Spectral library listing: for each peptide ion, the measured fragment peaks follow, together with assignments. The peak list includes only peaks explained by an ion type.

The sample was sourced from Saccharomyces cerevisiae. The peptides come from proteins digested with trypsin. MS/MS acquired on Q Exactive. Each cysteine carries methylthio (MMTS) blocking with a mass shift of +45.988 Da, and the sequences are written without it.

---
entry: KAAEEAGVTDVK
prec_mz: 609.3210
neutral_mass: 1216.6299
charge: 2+
mass_to_charge: [129.102, 84.081, 246.181, 972.461, 147.112, 1018.503, 1089.539, 462.255, 689.380, 130.086, 618.346, 818.425, 947.469, 1071.522, 756.387, 200.139, 801.395, 657.317, 101.107, 228.170, 183.112, 955.436, 182.128, 529.258, 271.176, 254.149, 954.451, 253.165, 400.219]
intensity: [1.00, 0.82, 0.61, 0.44, 0.44, 0.34, 0.29, 0.17, 0.17, 0.16, 0.15, 0.14, 0.12, 0.11, 0.11, 0.10, 0.09, 0.09, 0.07, 0.07, 0.06, 0.05, 0.05, 0.05, 0.05, 0.04, 0.04, 0.04, 0.04]
label: ["y1-H2O", "imm K-NH3", "y2", "b10", "y1", "y10", "y11", "y4", "y7", "y1-NH3", "y6", "y8", "y9", "b11", "b8", "b2", "y8-NH3", "b7", "a1", "y2-H2O", "b2-NH3", "b10-NH3", "b2-H2O", "b5", "b3", "b3-NH3", "b10-H2O", "b3-H2O", "b4"]
Match probability: 99%